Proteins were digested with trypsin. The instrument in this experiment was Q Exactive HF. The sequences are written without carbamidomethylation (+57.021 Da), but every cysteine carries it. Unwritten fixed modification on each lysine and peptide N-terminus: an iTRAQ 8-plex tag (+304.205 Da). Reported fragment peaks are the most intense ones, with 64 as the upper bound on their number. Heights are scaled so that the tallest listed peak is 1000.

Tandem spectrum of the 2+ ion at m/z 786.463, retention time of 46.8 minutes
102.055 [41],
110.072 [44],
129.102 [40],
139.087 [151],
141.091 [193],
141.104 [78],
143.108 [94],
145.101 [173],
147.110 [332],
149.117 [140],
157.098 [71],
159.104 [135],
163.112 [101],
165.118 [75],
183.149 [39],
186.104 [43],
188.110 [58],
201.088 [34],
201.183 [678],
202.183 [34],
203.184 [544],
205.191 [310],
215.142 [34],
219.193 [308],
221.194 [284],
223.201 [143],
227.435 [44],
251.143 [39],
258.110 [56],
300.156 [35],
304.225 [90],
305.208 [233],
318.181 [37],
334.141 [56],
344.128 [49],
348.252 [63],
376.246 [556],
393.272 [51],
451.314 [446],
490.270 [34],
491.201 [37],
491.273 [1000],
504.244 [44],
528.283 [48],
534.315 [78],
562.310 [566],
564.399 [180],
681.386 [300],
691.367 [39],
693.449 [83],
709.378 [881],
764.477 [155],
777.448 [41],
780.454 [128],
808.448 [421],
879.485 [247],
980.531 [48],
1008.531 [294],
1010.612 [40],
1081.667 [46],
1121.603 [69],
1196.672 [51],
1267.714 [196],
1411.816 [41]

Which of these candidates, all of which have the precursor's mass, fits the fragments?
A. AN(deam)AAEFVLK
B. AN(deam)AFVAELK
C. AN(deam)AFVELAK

Chosen: B (AN(deam)AFVAELK). Matched b and y ions: 10 for A, 15 for B and 11 for C.

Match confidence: almost certain, 99%
Matched peaks:
451.314	y1
564.399	y2
693.449	y3
764.477	y4
1010.612	y6
1081.667	y7
1196.672	y8
376.246	b1
491.273	b2
562.310	b3
709.378	b4
808.448	b5
879.485	b6
1008.531	b7
1121.603	b8
691.367	b4-H2O
348.252	a1
534.315	a3
681.386	a4
780.454	a5
980.531	a7
777.448	parent-H2O 2+
300.156	internal VAE
318.181	internal AFV
334.141	internal N(deam)AF
102.055	Imm-E
305.208	whole tag